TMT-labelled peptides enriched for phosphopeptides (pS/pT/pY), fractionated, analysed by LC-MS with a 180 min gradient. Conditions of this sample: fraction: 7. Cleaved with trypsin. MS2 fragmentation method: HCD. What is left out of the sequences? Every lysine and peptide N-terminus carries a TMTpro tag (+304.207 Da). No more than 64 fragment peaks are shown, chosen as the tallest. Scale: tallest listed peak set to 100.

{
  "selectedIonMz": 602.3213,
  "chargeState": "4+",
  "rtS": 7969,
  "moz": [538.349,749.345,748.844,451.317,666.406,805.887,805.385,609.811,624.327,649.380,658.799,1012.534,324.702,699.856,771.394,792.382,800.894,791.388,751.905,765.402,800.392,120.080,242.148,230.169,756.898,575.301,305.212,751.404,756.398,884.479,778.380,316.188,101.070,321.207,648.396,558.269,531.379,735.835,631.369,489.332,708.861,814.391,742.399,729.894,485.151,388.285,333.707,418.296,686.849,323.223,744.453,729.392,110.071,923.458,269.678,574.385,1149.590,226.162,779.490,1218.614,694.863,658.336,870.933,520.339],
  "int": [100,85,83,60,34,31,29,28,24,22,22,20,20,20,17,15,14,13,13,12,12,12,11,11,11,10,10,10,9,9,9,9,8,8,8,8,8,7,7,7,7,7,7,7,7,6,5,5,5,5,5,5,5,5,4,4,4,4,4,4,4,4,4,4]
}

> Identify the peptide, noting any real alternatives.
FGDFLQHS[+79.9663]PTILQSK, confident

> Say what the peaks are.
y2 at 538.35; b10-H2O++ isotope at 749.35; b10-H2O++ at 748.84; y1 at 451.32; y3 at 666.41; b11-H2O++ isotope at 805.89; b11-H2O++ at 805.39; b8-H3PO4++ at 609.81; b3 at 624.33; y3-NH3 at 649.38; b8++ at 658.80; b6 at 1012.53; y3-H2O++ at 324.70; b4 at 771.39; b11-H3PO4++ at 765.40; imm F at 120.08; int. LQ at 242.15; b7++ at 575.30; whole tag at 305.21; b5 at 884.48; imm Q at 101.07; y3-H2O at 648.40; b10-H3PO4++ at 708.86; b11++ at 814.39; y3++ at 333.71; imm H at 110.07; y2++ at 269.68; b7 at 1149.59; y1++ at 226.16; y4 at 779.49; b8-H3PO4 at 1218.61; b9-H3PO4++ at 658.34; b12++ at 870.93; y2-H2O at 520.34